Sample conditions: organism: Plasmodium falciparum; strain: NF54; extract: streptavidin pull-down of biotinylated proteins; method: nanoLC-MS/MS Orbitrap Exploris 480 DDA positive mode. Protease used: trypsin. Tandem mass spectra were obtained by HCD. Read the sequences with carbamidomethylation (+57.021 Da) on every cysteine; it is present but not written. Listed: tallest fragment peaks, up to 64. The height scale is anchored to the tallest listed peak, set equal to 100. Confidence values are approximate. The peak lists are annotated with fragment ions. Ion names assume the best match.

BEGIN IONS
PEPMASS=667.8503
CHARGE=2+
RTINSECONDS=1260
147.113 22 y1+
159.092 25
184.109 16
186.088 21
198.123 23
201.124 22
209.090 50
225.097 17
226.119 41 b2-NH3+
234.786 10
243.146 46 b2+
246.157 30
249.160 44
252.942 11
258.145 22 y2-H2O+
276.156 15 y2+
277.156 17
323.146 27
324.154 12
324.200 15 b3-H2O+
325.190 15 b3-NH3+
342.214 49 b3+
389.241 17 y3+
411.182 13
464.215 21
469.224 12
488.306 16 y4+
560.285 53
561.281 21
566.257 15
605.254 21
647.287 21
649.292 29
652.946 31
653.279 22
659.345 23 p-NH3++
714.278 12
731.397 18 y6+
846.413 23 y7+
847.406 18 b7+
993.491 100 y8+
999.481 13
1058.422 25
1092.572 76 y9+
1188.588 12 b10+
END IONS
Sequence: NKVFDNEVIEK
Confidence: 99%
Formula: C59H95N15O20
Precursor error: -1.3 ppm
Matched intensity: 45%
Order not fixed by the main ion series: N1-K2, N6-E7